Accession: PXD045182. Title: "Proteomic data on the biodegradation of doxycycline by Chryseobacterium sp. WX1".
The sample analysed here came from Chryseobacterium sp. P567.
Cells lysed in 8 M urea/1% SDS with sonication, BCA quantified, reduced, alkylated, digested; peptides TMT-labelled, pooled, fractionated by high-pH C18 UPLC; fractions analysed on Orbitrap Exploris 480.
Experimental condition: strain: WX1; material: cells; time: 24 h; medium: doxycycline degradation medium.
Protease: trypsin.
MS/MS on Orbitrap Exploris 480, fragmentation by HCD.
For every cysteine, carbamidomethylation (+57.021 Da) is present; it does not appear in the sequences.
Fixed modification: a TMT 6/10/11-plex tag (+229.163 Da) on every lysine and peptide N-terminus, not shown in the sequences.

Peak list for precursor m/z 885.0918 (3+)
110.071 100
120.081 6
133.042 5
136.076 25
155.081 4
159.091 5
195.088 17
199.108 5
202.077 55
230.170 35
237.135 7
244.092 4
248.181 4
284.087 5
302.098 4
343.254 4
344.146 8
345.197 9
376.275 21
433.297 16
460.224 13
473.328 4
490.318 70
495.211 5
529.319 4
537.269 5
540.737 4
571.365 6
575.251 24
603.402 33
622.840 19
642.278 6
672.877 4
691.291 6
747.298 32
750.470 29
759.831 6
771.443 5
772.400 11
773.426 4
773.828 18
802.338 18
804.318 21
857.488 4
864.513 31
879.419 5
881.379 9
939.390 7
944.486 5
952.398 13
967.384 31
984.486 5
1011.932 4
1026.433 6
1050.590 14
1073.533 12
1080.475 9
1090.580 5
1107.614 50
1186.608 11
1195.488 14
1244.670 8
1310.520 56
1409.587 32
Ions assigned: y1 +K = 376.275, y2 +G = 433.297, y3 +G = 490.318, y4 +I = 603.402, y5 +F = 750.470, y6 +N = 864.513, y7 +W = 1050.590, y8 +G = 1107.614, y9 +H = 1244.670, y9^2 = 622.840, b1 +D = 345.197, b2 +D = 460.224, b3 +D = 575.251, b5 +GN[+0.9840] = 747.298, b6 +G = 804.318, b7 +Y = 967.384, b8 +I = 1080.475, b9 +D = 1195.488, b10 +D = 1310.520, b11 +V = 1409.587, b12^2 +H = 773.828, b13^2 +G = 802.338, b15^2 +WN = 952.398, y8-NH3 = 1090.580, a7 = 939.390, precursor-NH3^3 = 879.419, internal HG = 195.088, internal VH = 237.135, internal IDD = 344.146, internal HGWN = 495.211, immonium H = 110.071, immonium F = 120.081, immonium Y = 136.076, immonium W = 159.091, tag ion = 230.170
Hits: {"DDDGN[+0.9840]GYIDDVHGWNFIGGK": 0.98}
PTMs: deamidation on N5; Mass error: +1.4 ppm; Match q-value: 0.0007; Observed mass: 2652.254 Da; Order taken from the database: G4-N5